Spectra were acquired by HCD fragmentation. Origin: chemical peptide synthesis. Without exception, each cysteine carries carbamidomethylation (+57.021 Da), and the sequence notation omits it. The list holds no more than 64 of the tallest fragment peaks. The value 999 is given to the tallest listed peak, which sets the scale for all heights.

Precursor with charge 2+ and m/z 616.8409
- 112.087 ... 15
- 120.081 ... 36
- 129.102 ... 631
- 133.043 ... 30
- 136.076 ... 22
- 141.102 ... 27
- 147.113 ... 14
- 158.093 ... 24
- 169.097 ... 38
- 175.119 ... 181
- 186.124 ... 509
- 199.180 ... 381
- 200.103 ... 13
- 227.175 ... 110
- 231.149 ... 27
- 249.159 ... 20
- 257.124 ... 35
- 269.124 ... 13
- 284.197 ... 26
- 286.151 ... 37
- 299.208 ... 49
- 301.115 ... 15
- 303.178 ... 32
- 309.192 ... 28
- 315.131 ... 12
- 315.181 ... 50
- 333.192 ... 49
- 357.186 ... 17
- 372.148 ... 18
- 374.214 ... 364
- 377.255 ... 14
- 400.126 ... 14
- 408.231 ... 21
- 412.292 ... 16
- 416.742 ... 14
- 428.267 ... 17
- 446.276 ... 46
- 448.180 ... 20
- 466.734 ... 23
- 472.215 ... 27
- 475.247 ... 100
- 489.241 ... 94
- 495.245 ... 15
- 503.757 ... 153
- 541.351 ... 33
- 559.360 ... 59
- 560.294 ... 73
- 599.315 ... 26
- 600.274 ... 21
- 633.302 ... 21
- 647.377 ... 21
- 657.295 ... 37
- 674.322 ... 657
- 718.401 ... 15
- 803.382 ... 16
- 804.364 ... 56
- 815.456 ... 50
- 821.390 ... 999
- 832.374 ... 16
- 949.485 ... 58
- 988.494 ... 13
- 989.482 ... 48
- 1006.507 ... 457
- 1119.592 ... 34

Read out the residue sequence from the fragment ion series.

The 2+ precursor ion, m/z 616.8409, has neutral mass 1231.667 Da.

The y-ion series, read from the C-terminus, with a start of 19.018 (water plus a proton):
y1 175.119: +156.101 = R
y2 303.178: +128.059 = Q
y3 374.214: +71.036 = A
y4 489.241: +115.027 = D
y6 674.322: +185.081 = possibly A + N, or G + Q
y7 821.390: +147.068 = F
y8 949.485: +128.095 = K
y9 1006.507: +57.022 = G
y10 1119.592: +113.085 = L/I
Delta (MH+ - last y): 113.08 = L/I

Series: b; read from: N-terminus; start: a proton (1.007):
b2 227.175: +226.168 = possibly L/I + L/I
b3 284.197: +57.022 = G
b4 412.292: +128.095 = K
b5 559.360: +147.068 = F

Together the steps give LLGKF<gap 185.081>DAQR, with each open stretch written as its mass. I and L are not distinguished.

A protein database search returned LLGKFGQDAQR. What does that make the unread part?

Gap 185.081 -> GQ (185.080)
Calculated mass 1231.667 Da; observed 1231.667 Da.

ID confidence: very strong
Matched peaks: R-NH3 immonium = 112.087, F immonium = 120.081, y1-NH3 = 158.093, y1 = 175.119, internal GK = 186.124, a2 = 199.180, internal AQ = 200.103, b2 = 227.175, b3 = 284.197, y2-NH3 = 286.151, internal LGK = 299.208, internal GQD = 301.115, y2 = 303.178, internal QDA = 315.131, internal GKF = 333.192, y3-NH3 = 357.186, internal GQDA = 372.148, y3 = 374.214, b4 = 412.292, internal LGKF = 446.276, internal FGQD = 448.180, y8-NH3++ = 466.734, y4-NH3 = 472.215, y8++ = 475.247, y4 = 489.241, y9-NH3++ = 495.245, y9++ = 503.757, b5-H2O = 541.351, b5 = 559.360, y10++ = 560.294, y5-NH3 = 600.274, y6-NH3 = 657.295, y6 = 674.322, y7-H2O = 803.382, y7-NH3 = 804.364, y7 = 821.390, y8 = 949.485, y9-H2O = 988.494, y9-NH3 = 989.482, y9 = 1006.507, y10 = 1119.592